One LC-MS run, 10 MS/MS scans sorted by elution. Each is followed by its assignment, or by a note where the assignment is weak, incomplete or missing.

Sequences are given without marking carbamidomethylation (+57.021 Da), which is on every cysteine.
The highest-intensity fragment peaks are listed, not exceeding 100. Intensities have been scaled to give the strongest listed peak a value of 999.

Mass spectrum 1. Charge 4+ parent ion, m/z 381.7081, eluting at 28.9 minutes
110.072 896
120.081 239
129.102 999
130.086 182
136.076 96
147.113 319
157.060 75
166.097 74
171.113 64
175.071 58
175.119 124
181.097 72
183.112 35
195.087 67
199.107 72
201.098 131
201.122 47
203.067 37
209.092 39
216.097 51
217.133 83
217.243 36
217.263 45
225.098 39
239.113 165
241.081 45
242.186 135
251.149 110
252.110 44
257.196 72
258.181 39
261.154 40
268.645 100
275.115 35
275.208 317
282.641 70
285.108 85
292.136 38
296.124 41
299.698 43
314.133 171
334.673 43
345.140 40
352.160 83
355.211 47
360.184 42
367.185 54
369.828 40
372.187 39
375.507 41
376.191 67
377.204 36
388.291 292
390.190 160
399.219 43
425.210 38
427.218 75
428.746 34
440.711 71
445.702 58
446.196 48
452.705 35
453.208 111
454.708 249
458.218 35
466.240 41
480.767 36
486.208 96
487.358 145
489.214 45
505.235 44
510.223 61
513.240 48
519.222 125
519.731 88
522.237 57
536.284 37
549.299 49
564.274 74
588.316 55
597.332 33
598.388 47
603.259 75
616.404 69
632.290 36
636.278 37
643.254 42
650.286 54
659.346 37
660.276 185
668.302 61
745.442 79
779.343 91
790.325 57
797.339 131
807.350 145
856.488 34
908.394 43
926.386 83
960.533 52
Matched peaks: no assignments
Interpretation: unassigned
Precursor neutral mass: 1522.803 Da

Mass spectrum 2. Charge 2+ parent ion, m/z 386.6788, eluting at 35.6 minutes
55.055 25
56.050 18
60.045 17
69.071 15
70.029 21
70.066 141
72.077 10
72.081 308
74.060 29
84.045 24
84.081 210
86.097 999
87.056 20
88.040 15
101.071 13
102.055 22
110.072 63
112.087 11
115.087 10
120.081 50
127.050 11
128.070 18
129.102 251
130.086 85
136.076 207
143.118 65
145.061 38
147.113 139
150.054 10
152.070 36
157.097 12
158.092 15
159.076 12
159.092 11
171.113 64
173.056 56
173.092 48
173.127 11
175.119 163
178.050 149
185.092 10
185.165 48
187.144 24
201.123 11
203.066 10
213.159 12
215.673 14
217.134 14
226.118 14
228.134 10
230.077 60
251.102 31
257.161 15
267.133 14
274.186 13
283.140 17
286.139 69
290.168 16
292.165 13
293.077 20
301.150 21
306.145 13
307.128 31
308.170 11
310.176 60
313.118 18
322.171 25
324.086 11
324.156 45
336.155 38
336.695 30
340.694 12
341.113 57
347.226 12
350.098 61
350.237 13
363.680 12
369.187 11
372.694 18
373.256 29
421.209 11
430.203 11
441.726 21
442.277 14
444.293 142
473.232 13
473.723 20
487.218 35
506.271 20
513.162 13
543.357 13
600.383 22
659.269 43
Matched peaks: no assignments
Interpretation: unidentified
Precursor neutral mass: 771.343 Da

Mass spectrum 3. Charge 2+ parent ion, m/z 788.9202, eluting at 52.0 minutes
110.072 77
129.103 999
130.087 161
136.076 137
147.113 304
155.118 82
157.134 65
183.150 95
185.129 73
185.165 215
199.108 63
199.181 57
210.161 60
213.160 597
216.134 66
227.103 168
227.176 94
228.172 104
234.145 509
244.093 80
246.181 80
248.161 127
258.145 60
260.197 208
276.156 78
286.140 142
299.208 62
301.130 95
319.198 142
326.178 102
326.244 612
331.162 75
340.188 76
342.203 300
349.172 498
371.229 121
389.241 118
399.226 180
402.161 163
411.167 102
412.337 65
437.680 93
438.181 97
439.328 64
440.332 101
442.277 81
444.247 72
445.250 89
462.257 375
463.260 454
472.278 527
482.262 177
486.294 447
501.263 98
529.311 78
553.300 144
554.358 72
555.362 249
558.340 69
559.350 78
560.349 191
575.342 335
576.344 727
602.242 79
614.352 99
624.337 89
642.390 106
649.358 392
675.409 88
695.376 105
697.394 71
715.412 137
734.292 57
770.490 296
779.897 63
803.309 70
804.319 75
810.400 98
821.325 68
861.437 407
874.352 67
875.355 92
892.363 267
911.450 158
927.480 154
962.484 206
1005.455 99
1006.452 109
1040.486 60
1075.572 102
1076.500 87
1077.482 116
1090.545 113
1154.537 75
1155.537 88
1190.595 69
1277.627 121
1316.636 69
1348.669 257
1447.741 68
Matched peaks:
  147.11 y1+
  260.20 y2+
  389.24 y3+
  486.29 y4+
  649.36 y5+
  861.44 y7+
  962.48 y8+
  1075.57 y9+
  1190.60 y10+
  1277.63 y11+
  1348.67 y12+
  1447.74 y13+
  228.17 b2+
  299.21 b3+
  501.26 b5+
  614.35 b6+
  927.48 b9+
  1090.55 b10+
  1316.64 b12+
  129.10 y1-H2O+
  130.09 y1-NH3+
  371.23 y3-H2O+
  210.16 b2-H2O+
  697.39 b7-H2O+
  779.90 precursor-NH3++
  258.15 internal VAS
  340.19 internal PEL
  602.24 internal PDYPE
  136.08 Y immonium
Interpretation: KVASDITPDYPELK picked at isotope +1 [99%]
Monoisotopic mass: 1574.8192 Da; Precursor neutral mass: 1575.826 Da (M+1 peak); Stretches of unproven order: P8-D9

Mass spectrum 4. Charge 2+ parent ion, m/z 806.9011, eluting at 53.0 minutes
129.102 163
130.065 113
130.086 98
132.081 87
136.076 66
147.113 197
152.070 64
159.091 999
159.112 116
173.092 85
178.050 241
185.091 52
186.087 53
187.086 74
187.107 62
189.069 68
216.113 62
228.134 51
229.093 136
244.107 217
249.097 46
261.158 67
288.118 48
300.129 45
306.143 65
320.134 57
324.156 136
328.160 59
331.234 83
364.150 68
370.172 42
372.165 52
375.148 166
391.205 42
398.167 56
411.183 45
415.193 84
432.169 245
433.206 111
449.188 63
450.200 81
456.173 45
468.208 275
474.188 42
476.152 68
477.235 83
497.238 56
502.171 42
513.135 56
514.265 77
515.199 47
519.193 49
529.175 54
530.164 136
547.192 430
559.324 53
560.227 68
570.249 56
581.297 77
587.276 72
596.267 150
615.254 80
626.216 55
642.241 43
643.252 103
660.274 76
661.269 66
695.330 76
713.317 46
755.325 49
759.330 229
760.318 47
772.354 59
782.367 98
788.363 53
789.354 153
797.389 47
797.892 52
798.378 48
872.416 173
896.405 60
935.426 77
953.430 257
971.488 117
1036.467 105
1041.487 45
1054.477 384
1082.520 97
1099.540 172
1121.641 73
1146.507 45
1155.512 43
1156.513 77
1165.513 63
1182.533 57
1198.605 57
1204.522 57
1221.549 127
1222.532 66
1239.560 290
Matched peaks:
  147.11 y1+
  261.16 y2+
  433.21 y4+
  596.27 y5+
  759.33 y6+
  872.42 y7+
  971.49 y8+
  1099.54 y9+
  1198.61 y10+
  187.11 b2+
  415.19 b4+
  514.27 b5+
  129.10 y1-H2O+
  130.09 y1-NH3+
  477.24 y8-H2O++
  1082.52 y9-NH3+
  398.17 b4-NH3+
  497.24 b5-NH3+
  159.11 a2+
  797.89 precursor-H2O++
  798.38 precursor-NH3++
  328.16 internal VNN
  136.08 Y immonium
Interpretation: SVNNVQVIYYGDNK [99%]
Monoisotopic mass: 1611.7893 Da; Precursor mass error: -1.0 ppm; Precursor neutral mass: 1611.788 Da; Stretches of unproven order: S1-V2, G11-D12

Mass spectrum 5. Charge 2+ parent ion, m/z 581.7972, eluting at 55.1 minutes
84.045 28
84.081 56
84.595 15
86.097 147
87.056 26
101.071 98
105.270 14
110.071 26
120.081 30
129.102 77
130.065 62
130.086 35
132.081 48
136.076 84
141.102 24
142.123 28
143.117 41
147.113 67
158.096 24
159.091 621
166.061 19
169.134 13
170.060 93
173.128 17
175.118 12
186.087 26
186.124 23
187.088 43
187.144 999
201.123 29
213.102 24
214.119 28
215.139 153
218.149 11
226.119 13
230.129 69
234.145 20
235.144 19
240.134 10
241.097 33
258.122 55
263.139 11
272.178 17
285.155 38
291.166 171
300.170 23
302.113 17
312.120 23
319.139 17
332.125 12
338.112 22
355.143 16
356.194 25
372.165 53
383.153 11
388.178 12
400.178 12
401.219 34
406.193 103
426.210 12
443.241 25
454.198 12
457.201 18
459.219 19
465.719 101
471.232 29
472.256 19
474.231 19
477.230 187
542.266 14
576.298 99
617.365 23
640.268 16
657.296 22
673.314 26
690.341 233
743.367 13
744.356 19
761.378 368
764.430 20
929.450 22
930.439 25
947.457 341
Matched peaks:
  147.11 y1+
  234.15 y2+
  291.17 y3+
  406.19 y4+
  477.23 y5+
  576.30 y6+
  690.34 y7+
  761.38 y8+
  947.46 y9+
  474.23 y9++
  215.14 b2+
  401.22 b3+
  472.26 b4+
  129.10 y1-H2O+
  130.09 y1-NH3+
  388.18 y4-H2O+
  459.22 y5-H2O+
  673.31 y7-NH3+
  743.37 y8-H2O+
  744.36 y8-NH3+
  929.45 y9-H2O+
  930.44 y9-NH3+
  465.72 y9-NH3++
  187.14 a2+
  186.09 internal AN
  186.12 internal NV-CO
  214.12 internal NV
  230.13 internal WA-CO
  258.12 internal WA
  272.18 internal LW-CO
  285.16 internal ANV
  300.17 internal LW
  356.19 internal ANVA
  372.17 internal WAN
  471.23 internal WANV
  84.08 K-NH3 immonium
  86.10 L/I immonium
  87.06 N immonium
  159.09 W immonium
Interpretation: TLWANVADGSK picked at isotope +1 [99%]
Monoisotopic mass: 1160.5826 Da; Precursor neutral mass: 1161.580 Da (M+1 peak); Stretches of unproven order: T1-L2

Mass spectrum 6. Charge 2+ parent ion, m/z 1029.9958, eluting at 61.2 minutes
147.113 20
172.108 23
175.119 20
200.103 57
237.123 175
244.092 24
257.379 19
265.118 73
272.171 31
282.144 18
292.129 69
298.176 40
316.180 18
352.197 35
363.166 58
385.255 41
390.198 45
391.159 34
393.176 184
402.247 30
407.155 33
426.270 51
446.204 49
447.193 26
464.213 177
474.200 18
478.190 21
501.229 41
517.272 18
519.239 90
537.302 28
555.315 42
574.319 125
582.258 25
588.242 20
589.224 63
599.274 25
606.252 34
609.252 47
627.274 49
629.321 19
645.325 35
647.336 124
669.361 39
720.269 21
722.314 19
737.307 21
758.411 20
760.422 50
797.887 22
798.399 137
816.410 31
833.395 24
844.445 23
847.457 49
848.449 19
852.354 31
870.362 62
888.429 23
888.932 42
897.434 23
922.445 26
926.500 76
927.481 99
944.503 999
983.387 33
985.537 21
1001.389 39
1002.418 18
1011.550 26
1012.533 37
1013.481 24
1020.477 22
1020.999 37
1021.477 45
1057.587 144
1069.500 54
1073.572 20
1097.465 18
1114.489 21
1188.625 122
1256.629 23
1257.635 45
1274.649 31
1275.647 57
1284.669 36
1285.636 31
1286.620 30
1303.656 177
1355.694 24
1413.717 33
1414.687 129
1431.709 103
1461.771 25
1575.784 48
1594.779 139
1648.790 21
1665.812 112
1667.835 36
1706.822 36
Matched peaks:
  147.11 y1+
  390.20 y3+
  519.24 y4+
  647.34 y5+
  760.42 y6+
  847.46 y7+
  944.50 y8+
  1057.59 y9+
  1188.63 y10+
  1303.66 y11+
  1431.71 y12+
  1594.78 y13+
  797.89 y13++
  1665.81 y14+
  897.43 y15++
  265.12 b2+
  393.18 b3+
  464.21 b4+
  627.27 b5+
  870.36 b7+
  1001.39 b8+
  1114.49 b9+
  501.23 y4-H2O+
  629.32 y5-H2O+
  926.50 y8-H2O+
  927.48 y8-NH3+
  1285.64 y11-H2O+
  1286.62 y11-NH3+
  1413.72 y12-H2O+
  1414.69 y12-NH3+
  1648.79 y14-NH3+
  888.43 y15-H2O++
  888.93 y15-NH3++
  446.20 b4-H2O+
  447.19 b4-NH3+
  852.35 b7-H2O+
  983.39 b8-H2O+
  1097.47 b9-NH3+
  237.12 a2+
  1020.48 precursor-H2O++
  172.11 internal QA-CO
  200.10 internal QA
  244.09 internal QD
  292.13 internal YQ
  298.18 internal IPS
  363.17 internal YQA
  407.16 internal YQD
  426.27 internal PSLK
  478.19 internal AYQD
  555.32 internal PSLKE
Interpretation: TYQAYQDMIPSLKENEK picked at isotope +1 [99%]
Monoisotopic mass: 2056.9776 Da; Precursor neutral mass: 2057.977 Da (M+1 peak); Stretches of unproven order: T1-Y2, N15-E16

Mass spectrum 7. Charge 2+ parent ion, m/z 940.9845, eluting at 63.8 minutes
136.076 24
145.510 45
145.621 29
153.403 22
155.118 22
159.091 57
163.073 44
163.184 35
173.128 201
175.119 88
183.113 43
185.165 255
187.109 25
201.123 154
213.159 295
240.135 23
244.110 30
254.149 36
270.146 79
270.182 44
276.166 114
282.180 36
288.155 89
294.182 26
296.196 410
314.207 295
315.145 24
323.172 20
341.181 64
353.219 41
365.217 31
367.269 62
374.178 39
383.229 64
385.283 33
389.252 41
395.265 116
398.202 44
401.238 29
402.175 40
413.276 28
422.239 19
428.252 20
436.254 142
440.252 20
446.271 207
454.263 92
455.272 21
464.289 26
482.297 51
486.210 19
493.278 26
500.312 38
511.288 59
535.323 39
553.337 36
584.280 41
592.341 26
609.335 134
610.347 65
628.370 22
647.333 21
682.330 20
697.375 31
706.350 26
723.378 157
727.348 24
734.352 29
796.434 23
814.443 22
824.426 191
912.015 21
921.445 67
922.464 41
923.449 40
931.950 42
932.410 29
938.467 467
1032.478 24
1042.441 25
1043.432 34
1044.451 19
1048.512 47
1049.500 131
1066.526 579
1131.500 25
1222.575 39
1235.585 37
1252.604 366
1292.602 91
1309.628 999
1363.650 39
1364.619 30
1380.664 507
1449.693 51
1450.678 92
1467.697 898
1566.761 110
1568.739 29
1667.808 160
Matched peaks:
  175.12 y1+
  276.17 y2+
  389.25 y3+
  446.27 y4+
  609.34 y5+
  723.38 y6+
  824.43 y7+
  938.47 y8+
  1066.53 y9+
  1252.60 y10+
  1309.63 y11+
  1380.66 y12+
  1467.70 y13+
  734.35 y13++
  1566.76 y14+
  1667.81 y15+
  213.16 b2+
  314.21 b3+
  413.28 b4+
  500.31 b5+
  628.37 b7+
  814.44 b8+
  706.35 y6-NH3+
  921.45 y8-NH3+
  1048.51 y9-H2O+
  1049.50 y9-NH3+
  1235.59 y10-NH3+
  1292.60 y11-NH3+
  1363.65 y12-NH3+
  1449.69 y13-H2O+
  1450.68 y13-NH3+
  296.20 b3-H2O+
  395.27 b4-H2O+
  482.30 b5-H2O+
  553.34 b6-H2O+
  796.43 b8-H2O+
  185.17 a2+
  385.28 a4+
  173.13 internal VT-CO
  183.11 internal VT-H2O
  187.11 internal VS
  201.12 internal VT
  270.15 internal TVS-H2O
  288.16 internal TVS
  315.15 internal WQ
  402.18 internal SAGW
  486.21 internal GWQN
  136.08 Y immonium
  159.09 W immonium
Interpretation: LVTVSAGWQNTNYGLTR picked at isotope +1 [99%]
Monoisotopic mass: 1878.9588 Da; Precursor neutral mass: 1879.954 Da (M+1 peak); Stretches of unproven order: L1-V2

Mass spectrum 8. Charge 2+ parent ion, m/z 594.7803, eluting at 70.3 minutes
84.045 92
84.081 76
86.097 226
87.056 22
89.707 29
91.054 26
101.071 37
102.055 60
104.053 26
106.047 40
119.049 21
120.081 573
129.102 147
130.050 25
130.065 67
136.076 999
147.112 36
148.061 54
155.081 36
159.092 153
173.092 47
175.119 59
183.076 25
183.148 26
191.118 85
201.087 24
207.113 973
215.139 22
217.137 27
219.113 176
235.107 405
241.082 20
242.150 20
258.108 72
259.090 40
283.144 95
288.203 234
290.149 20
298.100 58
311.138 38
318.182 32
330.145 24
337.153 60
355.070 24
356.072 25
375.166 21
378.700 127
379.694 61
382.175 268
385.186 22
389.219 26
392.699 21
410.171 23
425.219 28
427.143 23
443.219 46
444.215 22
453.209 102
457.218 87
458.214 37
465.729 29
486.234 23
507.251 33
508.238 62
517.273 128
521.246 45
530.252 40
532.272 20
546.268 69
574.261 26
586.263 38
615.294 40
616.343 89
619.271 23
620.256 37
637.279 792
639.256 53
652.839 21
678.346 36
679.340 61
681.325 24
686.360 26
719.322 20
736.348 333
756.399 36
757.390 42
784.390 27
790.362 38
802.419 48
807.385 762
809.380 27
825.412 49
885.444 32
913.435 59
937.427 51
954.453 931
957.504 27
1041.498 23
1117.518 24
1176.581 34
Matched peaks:
  148.06 y1+
  427.14 y3+
  637.28 y5+
  736.35 y6+
  807.39 y7+
  954.45 y8+
  1117.52 y9+
  235.11 b2+
  382.18 b3+
  453.21 b4+
  913.44 b8+
  1041.50 b9+
  130.05 y1-H2O+
  258.11 y2-H2O+
  259.09 y2-NH3+
  619.27 y5-H2O+
  620.26 y5-NH3+
  719.32 y6-NH3+
  790.36 y7-NH3+
  937.43 y8-NH3+
  207.11 a2+
  425.22 a4+
  885.44 a8+
  586.26 precursor-NH3++
  191.12 internal FA-CO
  219.11 internal FA
  283.14 internal YF-CO
  311.14 internal YF
  318.18 internal FAV
  84.05 E-H2O immonium
  86.10 L/I immonium
  101.07 Q immonium
  102.06 E immonium
  120.08 F immonium
  136.08 Y immonium
Interpretation: AYFAVPLEQE, carrying a sodium ion in place of a proton (+21.982 Da) at an undetermined site [90%]
Precursor neutral mass: 1187.546 Da

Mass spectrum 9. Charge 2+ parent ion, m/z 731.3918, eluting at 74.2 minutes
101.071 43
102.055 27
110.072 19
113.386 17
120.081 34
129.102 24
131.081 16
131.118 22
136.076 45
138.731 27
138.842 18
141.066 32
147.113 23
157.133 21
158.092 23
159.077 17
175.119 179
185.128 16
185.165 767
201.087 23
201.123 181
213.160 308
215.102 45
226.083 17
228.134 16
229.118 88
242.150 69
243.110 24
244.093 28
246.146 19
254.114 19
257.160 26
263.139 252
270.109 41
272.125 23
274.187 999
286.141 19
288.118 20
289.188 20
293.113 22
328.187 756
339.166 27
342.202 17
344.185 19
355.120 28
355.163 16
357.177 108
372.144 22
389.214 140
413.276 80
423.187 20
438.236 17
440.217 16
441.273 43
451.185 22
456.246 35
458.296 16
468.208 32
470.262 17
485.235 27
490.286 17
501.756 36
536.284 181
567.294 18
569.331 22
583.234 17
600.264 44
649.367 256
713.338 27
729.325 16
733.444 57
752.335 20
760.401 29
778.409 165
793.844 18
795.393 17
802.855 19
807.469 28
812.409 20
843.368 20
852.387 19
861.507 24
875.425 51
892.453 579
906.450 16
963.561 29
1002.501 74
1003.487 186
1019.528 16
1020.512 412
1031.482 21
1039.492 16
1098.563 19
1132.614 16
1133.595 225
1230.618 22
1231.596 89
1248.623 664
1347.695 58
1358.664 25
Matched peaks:
  175.12 y1+
  274.19 y2+
  389.21 y3+
  536.28 y4+
  649.37 y5+
  778.41 y6+
  892.45 y7+
  1020.51 y8+
  1133.60 y9+
  1248.62 y10+
  1347.70 y11+
  213.16 b2+
  328.19 b3+
  441.27 b4+
  569.33 b5+
  812.41 b7+
  158.09 y1-NH3+
  257.16 y2-NH3+
  760.40 y6-H2O+
  875.43 y7-NH3+
  1002.50 y8-H2O+
  1003.49 y8-NH3+
  501.76 y8-H2O++
  1230.62 y10-H2O+
  1231.60 y10-NH3+
  795.39 b7-NH3+
  185.17 a2+
  413.28 a4+
  201.12 internal DL-CO
  215.10 internal VD
  226.08 internal NE-H2O
  229.12 internal DL
  242.15 internal LQ
  243.11 internal QN
  244.09 internal NE
  357.18 internal DLQ
  456.25 internal VDLQ
  485.24 internal LQNE
  101.07 Q immonium
  102.06 E immonium
  120.08 F immonium
Interpretation: IVDLQNELFDVR picked at isotope +1 [99%]
Monoisotopic mass: 1459.7671 Da; Precursor neutral mass: 1460.769 Da (M+1 peak); Stretches of unproven order: none

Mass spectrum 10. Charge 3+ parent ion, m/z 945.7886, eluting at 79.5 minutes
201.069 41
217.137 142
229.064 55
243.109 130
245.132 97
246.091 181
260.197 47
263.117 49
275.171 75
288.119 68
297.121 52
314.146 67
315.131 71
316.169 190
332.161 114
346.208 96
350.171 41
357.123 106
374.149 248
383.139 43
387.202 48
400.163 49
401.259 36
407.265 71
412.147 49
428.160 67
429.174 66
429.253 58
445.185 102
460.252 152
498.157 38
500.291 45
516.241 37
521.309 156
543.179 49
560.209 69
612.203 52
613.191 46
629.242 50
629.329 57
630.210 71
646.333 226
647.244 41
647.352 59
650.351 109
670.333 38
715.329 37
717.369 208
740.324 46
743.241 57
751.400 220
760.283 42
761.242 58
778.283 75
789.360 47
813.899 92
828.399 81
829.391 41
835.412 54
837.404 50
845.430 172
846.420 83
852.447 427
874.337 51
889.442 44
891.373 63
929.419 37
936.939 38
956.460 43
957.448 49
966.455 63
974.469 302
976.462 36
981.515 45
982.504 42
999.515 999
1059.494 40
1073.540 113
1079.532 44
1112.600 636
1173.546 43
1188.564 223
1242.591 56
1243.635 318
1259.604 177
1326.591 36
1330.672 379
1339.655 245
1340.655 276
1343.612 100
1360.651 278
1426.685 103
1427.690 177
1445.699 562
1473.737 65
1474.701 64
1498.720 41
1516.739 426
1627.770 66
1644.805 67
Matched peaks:
  275.17 y3+
  346.21 y4+
  460.25 y5+
  646.33 y6+
  717.37 y7+
  845.43 y8+
  974.47 y9+
  1073.54 y10+
  1188.56 y11+
  1259.60 y12+
  1360.65 y13+
  1473.74 y14+
  245.13 b2+
  316.17 b3+
  429.25 b4+
  500.29 b5+
  629.33 b6+
  789.36 b7+
  1059.49 b10+
  1173.55 b11+
  1474.70 b14+
  828.40 y8-NH3+
  956.46 y9-H2O+
  957.45 y9-NH3+
  936.94 y18-NH3++
  1343.61 b13-H2O+
  217.14 a2+
  401.26 a4+
  243.11 internal NAG
  288.12 internal TAD
  314.15 internal NAGA
Interpretation: MIALAECGVNNSTITADVEQAWNAGAK picked at isotope +1 [99%]
Monoisotopic mass: 2833.3375 Da; Precursor neutral mass: 2834.344 Da (M+1 peak); Stretches of unproven order: M1-I2, G8-N10, S12-T13, G25-K27

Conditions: Sample species: Segatella baroniae B14. Experimental condition: strain: B14; material: cells; medium: M2-B. The proteins were cleaved with trypsin. Which instrument and fragmentation? Q Exactive HF and HCD.